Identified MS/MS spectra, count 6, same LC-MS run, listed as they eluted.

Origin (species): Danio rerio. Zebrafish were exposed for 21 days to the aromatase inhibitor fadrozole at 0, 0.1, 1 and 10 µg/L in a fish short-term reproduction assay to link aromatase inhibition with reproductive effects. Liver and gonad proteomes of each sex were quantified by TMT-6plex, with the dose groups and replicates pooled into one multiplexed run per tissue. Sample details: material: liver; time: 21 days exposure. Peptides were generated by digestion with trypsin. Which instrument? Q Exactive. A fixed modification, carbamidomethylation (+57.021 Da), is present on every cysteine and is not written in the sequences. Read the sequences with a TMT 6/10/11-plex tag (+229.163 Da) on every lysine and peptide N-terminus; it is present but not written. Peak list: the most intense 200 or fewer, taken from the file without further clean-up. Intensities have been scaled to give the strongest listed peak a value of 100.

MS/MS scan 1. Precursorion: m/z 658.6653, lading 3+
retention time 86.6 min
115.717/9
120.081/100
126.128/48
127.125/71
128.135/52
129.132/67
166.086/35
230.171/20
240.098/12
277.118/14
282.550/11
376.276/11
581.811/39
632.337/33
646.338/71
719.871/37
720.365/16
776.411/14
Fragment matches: 166.086 [y1]; 581.811 [b6++]; 646.338 [b7++]; 719.871 [b8++]; 776.411 [b9++]; 277.118 [y2-H2O]; 120.081 [imm. F]; 230.171 [tag ion]; 126.128 [reporter]; 127.125 [reporter]; 128.135 [reporter]; 129.132 [reporter]
Peptide: AEEMKDEFIQEF
Confidence: 0.90
Elemental formula: C83[13C]8H138N16[15N]2O28S
Monoisotopic mass: 1972.9858 Da
Precursor mass error: -5.9 ppm
Share of listed intensity explained: 86%
Termini: one end was not made by the enzyme

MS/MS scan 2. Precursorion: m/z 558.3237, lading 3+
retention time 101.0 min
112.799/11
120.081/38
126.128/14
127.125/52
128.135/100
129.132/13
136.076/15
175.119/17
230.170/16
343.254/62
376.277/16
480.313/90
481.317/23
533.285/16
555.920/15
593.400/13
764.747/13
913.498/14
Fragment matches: 175.119 [y1]; 533.285 [y5]; 343.254 [b1]; 480.313 [b2]; 593.400 [b3]; 120.081 [imm. F]; 230.170 [tag ion]; 126.128 [reporter]; 127.125 [reporter]; 128.135 [reporter]; 129.132 [reporter]; 481.317 [b2 M+1]
Peptide: LHLIFDGIGAMVR selected as M+2
Confidence: 0.85
Elemental formula: C74[13C]4H128N19[15N]O18S
Monoisotopic mass: 1669.9541 Da
Share of listed intensity explained: 84%

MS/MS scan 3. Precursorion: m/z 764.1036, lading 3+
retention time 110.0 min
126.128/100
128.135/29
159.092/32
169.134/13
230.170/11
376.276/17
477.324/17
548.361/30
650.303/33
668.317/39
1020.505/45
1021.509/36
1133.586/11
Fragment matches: 376.276 [y1]; 477.324 [y2]; 548.361 [y3]; 1020.505 [b8]; 1133.586 [b9]; 159.092 [imm. W]; 230.170 [tag ion]; 126.128 [reporter]; 128.135 [reporter]; 1021.509 [b8 M+1]
Peptide: STLAESSDIPVWLIATK selected as M+1
Confidence: 0.90
Elemental formula: C99[13C]8H175N21[15N]2O31
Monoisotopic mass: 2288.3033 Da
Share of listed intensity explained: 79%

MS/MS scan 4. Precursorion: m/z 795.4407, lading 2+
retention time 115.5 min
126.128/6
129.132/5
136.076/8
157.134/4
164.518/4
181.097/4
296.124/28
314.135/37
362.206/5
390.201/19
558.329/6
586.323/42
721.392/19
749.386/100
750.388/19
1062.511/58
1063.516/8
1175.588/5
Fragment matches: 390.201 [b1]; 586.323 [b3]; 749.386 [b4]; 1062.511 [b7]; 1175.588 [b8]; 362.206 [a1]; 558.329 [a3]; 721.392 [a4]; 296.124 [int(PTD-H2O)]; 314.135 [int(PTD)]; 136.076 [imm. Y]; 126.128 [reporter]; 129.132 [reporter]; 750.388 [b4 M+1]; 1063.516 [b7 M+1]
Peptide: CPVYPTDLVIAL
Confidence: 0.90
Elemental formula: C71[13C]4H121N14[15N]O20S
Monoisotopic mass: 1588.8738 Da
Precursor mass error: -4.3 ppm
Share of listed intensity explained: 97%
Termini: one end was not made by the enzyme

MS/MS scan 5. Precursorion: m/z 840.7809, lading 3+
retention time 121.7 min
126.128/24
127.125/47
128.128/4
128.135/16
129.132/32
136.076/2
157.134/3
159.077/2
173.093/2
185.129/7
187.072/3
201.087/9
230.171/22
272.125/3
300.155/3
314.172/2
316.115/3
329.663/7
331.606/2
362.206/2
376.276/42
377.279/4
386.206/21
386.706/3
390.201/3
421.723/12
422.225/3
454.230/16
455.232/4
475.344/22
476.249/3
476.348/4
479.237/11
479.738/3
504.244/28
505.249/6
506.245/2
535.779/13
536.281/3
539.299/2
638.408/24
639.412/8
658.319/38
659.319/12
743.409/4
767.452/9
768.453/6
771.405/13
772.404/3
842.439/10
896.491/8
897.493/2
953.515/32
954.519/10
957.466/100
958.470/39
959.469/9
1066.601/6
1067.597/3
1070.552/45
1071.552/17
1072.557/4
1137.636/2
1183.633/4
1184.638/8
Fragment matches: 376.276 [y1]; 475.344 [y2]; 638.408 [y3]; 767.452 [y4]; 896.491 [y5]; 953.515 [y6]; 1066.601 [y7]; 1137.636 [y8]; 390.201 [b1]; 504.244 [b2]; 658.319 [b4]; 771.405 [b5]; 842.439 [b6]; 957.466 [b7]; 1070.552 [b8]; 1183.633 [b9]; 362.206 [a1]; 476.249 [a2]; 743.409 [a5]; 157.134 [int(LA-CO)]; 159.077 [int(AD-CO)]; 173.093 [int(AE-CO)]; 185.129 [int(LA)]; 187.072 [int(AD)]; 201.087 [int(AE)]; 272.125 [int(AEA)]; 300.155 [int(LAD)]; 314.172 [int(IAE)]; 316.115 [int(GEE)]; 454.230 [int(PGLAD)]; 136.076 [imm. Y]; 230.171 [tag ion]; 126.128 [reporter]; 127.125 [reporter]; 128.128 [reporter]; 128.135 [reporter]; 129.132 [reporter]; 377.279 [y1 M+1]; 455.232 [int(PGLAD) M+1]; 476.348 [y2 M+1]; 505.249 [b2 M+1]; 639.412 [y3 M+1]; 659.319 [b4 M+1]; 768.453 [y4 M+1]; 772.404 [b5 M+1]; 897.493 [y5 M+1]; 954.519 [y6 M+1]; 958.470 [b7 M+1]; 959.469 [b7 M+2]; 1067.597 [y7 M+1]; 1071.552 [b8 M+1]; 1072.557 [b8 M+2]
Peptide: CNPGLADLIAEAIGEEYVK
Confidence: 0.99
Elemental formula: C106[13C]8H184N24[15N]2O35S
Monoisotopic mass: 2519.3347 Da
Precursor mass error: -5.5 ppm
Share of listed intensity explained: 89%
Termini: one end was not made by the enzyme

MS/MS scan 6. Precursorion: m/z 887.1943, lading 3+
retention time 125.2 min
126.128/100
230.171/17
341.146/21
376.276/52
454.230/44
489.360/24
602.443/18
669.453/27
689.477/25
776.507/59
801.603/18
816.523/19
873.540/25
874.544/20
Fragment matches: 376.276 [y1]; 489.360 [y2]; 602.443 [y3]; 689.477 [y4]; 776.507 [y5]; 669.453 [b5]; 816.523 [b6]; 873.540 [b7]; 341.146 [int(PEN)]; 454.230 [int(IPEN)]; 230.171 [tag ion]; 126.128 [reporter]; 874.544 [b7 M+1]
Peptide: LLVGGFGLCGIPENLISSLLK selected as M+1
Confidence: 0.90
Elemental formula: C117[13C]8H210N26[15N]2O32S
Monoisotopic mass: 2657.5596 Da
Share of listed intensity explained: 96%